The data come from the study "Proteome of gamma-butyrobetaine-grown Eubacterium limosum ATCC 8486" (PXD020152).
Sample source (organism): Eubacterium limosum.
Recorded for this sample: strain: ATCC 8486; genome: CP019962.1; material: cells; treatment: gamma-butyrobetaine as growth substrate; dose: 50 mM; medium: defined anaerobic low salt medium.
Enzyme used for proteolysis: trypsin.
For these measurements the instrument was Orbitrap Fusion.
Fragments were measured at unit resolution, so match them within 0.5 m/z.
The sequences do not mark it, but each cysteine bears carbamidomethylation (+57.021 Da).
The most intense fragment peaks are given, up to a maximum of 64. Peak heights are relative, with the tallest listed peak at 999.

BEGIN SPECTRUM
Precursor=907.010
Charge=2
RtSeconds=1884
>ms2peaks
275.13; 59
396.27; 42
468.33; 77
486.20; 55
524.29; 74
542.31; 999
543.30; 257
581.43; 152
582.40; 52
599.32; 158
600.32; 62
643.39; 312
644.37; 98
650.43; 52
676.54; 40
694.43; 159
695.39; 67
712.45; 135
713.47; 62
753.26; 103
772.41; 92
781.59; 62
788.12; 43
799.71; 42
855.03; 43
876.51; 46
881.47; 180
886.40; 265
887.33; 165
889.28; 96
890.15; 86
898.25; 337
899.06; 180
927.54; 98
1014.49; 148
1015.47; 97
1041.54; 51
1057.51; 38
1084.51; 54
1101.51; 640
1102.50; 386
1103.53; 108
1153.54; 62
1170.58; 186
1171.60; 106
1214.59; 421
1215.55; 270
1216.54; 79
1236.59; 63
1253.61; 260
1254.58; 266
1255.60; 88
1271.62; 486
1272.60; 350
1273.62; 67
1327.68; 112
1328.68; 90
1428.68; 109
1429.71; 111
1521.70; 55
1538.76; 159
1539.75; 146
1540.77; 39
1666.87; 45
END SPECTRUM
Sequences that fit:
1. ITGITILSQNETPGLGAK, probability 0.99
Modified residues: none
Calculated monoisotopic mass: 1811.9993 Da
Explained intensity: 85%
Bonds covered: 11 of 17
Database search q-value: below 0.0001
Protein's organism: Eubacterium limosum
Measured neutral mass: 1812.005 Da
Order taken from the database: I1-I4, P13-L15, G16-A17
Labelled peaks: 542.31 [y6], 1101.51 [y11], 1271.62 [b12], 1214.59 [y12], 1102.50 [y11 M+1], 1272.60 [b12 M+1], 898.25 [precursor-18^2], 643.39 [y7], 1215.55 [y12 M+1], 1254.58 [b12-17], 886.40 [y9], 1253.61 [b12-18], 543.30 [y6 M+1], 1170.58 [b11], 887.33 [y9 M+1], 694.43 [b7-18], 1538.76 [b15], 599.32 [b6], 581.43 [b6-18], 1014.49 [y10], 1539.75 [b15 M+1], 712.45 [b7], 1327.68 [y13], 1429.71 [y14 M+1], 1428.68 [y14], 1171.60 [b11 M+1], 644.37 [y7 M+1], 927.54 [b9], 1015.47 [y10 M+1], 772.41 [y8], 1328.68 [y13 M+1], 1255.60 [b12-17 M+1], 468.33 [b5-18], 524.29 [y6-18], 713.47 [b7 M+1], 600.32 [b6 M+1], 1153.54 [b11-17], 275.13 [y3], 486.20 [b5], 1521.70 [b15-17], 1084.51 [y11-17], 582.40 [b6-18 M+1], 1041.54 [b10], 1666.87 [b17]